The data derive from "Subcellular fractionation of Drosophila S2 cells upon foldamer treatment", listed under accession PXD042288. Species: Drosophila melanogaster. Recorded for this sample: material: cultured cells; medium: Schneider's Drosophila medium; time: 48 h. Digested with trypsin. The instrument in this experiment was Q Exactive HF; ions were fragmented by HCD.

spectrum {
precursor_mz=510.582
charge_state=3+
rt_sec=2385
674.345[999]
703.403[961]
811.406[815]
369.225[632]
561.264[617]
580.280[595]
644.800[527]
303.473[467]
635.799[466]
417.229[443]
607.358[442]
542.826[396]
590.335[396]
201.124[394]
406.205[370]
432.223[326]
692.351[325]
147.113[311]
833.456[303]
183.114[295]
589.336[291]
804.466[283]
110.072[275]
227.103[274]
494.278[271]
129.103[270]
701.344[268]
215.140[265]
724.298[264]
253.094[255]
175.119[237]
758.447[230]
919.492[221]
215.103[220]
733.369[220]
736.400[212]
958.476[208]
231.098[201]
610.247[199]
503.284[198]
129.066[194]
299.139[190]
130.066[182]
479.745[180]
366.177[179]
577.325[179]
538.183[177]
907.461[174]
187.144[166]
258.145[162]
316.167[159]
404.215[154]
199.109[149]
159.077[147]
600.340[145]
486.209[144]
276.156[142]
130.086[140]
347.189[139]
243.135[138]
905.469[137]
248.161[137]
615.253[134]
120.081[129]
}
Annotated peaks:
y1 +R	175.119
y4 +GAE	432.223
y5 +E	561.264
y6 +L	674.345
y7 +H	811.406
y7 2+	406.205
y8 +F	958.476
y8 2+	479.745
y10 2+ +SN	580.280
y11 2+ +E	644.800
y12 2+ +L	701.344
b2 +GA	129.066
y11-H2O 2+	635.799
int(SNFH)	486.209
immonium H	110.072
immonium F	120.081
Best candidate: GALESNFHLEGAER [0.99]
Formula: C65H100N20O23 | Cleavages seen: 9 of 13 | Species: Drosophila melanogaster | Stretches of unproven order: G1-A2, S5-N6, G11-E13